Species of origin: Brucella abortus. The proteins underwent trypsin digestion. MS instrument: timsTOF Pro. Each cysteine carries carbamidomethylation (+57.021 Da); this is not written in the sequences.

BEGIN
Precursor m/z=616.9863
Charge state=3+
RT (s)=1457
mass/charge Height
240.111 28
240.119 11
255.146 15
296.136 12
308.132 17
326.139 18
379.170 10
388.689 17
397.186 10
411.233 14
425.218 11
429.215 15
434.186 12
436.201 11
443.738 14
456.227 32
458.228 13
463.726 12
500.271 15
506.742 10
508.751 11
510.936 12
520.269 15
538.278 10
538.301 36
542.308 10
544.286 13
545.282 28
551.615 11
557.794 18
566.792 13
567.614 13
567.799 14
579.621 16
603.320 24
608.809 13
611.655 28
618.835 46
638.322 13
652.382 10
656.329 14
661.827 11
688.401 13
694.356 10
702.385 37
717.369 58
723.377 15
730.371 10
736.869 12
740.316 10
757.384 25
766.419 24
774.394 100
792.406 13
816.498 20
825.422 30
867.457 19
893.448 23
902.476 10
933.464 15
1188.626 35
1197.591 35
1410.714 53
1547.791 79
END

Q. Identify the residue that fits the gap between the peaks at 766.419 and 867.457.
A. The residue mass of threonine (T) is 101.048, which matches the gap of 101.038.

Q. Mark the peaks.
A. 717.37 y7, 774.39 y8, 456.23 y9++, 656.33 y13++, 1410.71 y14, 1547.79 y15, 538.30 b5, 766.42 b7, 867.46 b8, 538.28 b10++, 566.79 b11++, 736.87 b15++, 893.45 y9-H2O, 557.79 b11-H2O++, 296.14 int. HGT

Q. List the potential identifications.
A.
1. LSTHVLDTAHGTPAAAMR	0.98

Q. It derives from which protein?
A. 5-hydroxyisourate hydrolase (BruAb1_0530, Q57EL5), residues 4 to 21.

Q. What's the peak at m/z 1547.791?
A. Ion y15 is the peak at m/z 1547.791: the last 15 residues (HVLDTAHGTPAAAMR), charge 1+.

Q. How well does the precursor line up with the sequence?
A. +3.2 ppm, based on a calculated m/z of 616.9843.

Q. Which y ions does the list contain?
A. y7, y8, y9, y13, y14 and y15.